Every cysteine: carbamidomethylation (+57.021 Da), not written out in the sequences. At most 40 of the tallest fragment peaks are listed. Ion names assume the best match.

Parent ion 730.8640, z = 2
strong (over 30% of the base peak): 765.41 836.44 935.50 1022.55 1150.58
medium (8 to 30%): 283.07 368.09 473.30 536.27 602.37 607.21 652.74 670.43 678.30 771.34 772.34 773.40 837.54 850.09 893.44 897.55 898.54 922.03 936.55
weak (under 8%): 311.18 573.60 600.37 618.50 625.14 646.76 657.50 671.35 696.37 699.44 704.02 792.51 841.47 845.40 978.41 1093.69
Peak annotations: a2 (283.07) | b2 (311.18) | b3 (368.09) | y4 (473.30) | y5 (602.37) | b6-H2O (607.21) | y12(2+) (657.50) | b7-H2O (678.30) | b7 (696.37) | y6 (765.41) | y7 (836.44) | y7 isotope (837.54) | b8-H2O (841.47) | y8 (935.50) | y8 isotope (936.55) | y9 (1022.55) | y10 (1093.69) | y11 (1150.58)
Shortlist: {"FYGASVAYENALR": "99%"}
Elemental formula: C67H97N17O20
Monoisotopic mass: 1459.7096 Da
Precursor error: +2.6 ppm
Bond coverage: 9 of 12
Precursor neutral mass: 1459.713 Da

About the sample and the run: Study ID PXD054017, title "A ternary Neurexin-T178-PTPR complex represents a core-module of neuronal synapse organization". Species in the dataset: Mus musculus and Rattus norvegicus. Sample details: material: brain membrane fraction; genotype: NRX3 knockout; treatment: affinity purification with anti-NRX3; method: Orbitrap Elite, CID top10. Proteins were digested with trypsin. Fragmentation technique: CID. Low-resolution MS/MS; allow 0.5 m/z on fragment masses.